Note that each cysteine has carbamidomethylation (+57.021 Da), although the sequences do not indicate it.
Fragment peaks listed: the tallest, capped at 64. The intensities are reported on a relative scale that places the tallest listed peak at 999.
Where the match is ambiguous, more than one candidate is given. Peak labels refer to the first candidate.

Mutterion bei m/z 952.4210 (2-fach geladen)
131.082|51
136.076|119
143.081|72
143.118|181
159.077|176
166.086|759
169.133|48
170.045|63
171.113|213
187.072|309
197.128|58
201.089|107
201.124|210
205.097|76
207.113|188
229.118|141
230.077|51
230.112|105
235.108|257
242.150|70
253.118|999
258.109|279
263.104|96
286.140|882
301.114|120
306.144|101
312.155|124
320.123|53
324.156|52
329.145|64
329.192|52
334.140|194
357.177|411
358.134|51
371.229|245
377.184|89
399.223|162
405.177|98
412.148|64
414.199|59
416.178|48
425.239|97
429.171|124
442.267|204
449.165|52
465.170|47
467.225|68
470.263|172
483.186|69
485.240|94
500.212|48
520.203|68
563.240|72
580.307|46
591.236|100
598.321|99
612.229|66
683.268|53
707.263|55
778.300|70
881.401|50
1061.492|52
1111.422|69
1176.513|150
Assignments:
* 166.086 = y1+
* 253.118 = y2+
* 324.156 = y3+
* 171.113 = b2+
* 286.140 = b3+
* 399.223 = b4+
* 470.263 = b5+
* 598.321 = b7+
* 1061.492 = b11+
* 1176.513 = b12+
* 235.108 = y2-H2O+
* 306.144 = y3-H2O+
* 377.184 = y4-H2O+
* 580.307 = b7-H2O+
* 881.401 = b10-NH3+
* 143.118 = a2+
* 371.229 = a4+
* 442.267 = a5+
* 131.082 = int AS-CO
* 143.081 = int AA
* 159.077 = int AS
* 187.072 = int DA
* 201.089 = int EA
* 201.124 = int LD-CO
* 205.097 = int FG
* 229.118 = int LD
* 230.077 = int ND
* 230.112 = int AAS
* 242.150 = int IAG
* 258.109 = int GEA
* 263.104 = int DF
* 301.114 = int AND
* 320.123 = int DFG
* 329.145 = int GEAA
* 334.140 = int FGE
* 357.177 = int DIAG
* 358.134 = int GAND
* 405.177 = int FGEA
* 449.165 = int DFGE
* 483.186 = int YDFG
* 136.076 = immonium Y
Peptide call: GLDIAGANDAYDFGEAASF - confident, 99%
Modified residues: none; Matched intensity: 82%; Cleavages seen: 10 of 18; Neutral mass: 1902.827 Da

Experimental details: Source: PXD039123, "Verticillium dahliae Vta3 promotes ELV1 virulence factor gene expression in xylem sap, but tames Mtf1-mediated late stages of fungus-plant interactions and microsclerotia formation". Source organism: Verticillium dahliae JR2. The study examines how the transcription factor Vta3 of the tomato wilt fungus Verticillium dahliae controls virulence genes and the regulator Mtf1. For proteomics, GFP-Trap pull-downs from the wild type, a free-GFP strain and a Vta3-GFP strain tested whether Mtf1 co-purifies with Vta3. The sample: strain: JR2; material: mycelium; medium: potato dextrose medium; time: 5 days growth; extract: GFP-Trap pull-down eluate. Digestion: trypsin. The data come from Q Exactive HF. Where isotope peaks gave a fragment's charge, it was converted to its singly charged m/z.